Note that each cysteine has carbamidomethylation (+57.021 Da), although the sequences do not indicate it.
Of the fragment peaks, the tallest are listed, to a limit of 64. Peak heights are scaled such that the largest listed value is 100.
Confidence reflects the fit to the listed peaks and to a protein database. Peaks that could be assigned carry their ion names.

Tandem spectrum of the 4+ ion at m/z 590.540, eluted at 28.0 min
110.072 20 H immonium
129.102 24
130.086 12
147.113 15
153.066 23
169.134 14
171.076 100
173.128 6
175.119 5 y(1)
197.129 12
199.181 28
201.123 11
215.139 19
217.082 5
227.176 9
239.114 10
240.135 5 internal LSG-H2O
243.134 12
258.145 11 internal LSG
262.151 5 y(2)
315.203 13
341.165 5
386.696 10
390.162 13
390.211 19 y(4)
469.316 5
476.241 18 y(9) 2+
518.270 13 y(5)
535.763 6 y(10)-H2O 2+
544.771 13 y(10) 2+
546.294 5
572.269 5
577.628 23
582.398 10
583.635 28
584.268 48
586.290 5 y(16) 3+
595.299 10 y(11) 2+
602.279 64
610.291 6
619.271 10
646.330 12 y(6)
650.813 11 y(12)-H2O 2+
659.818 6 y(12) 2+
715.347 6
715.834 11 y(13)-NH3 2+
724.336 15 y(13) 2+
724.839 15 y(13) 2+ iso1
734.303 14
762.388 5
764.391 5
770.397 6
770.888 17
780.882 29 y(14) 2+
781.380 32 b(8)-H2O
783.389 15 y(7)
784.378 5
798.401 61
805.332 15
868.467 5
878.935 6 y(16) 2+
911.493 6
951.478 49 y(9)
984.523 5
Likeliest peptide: (ac)-ELSGSSPVLEETHPAHQQGASR, probability 99%
Modified residues: acetylation on the N-terminus; Matched intensity: 32%; Bond coverage: 13 of 21; Observed mass: 2358.131 Da

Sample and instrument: The specimen is from Homo sapiens. Protein digestion was performed with trypsin. Fragmentation mode: HCD.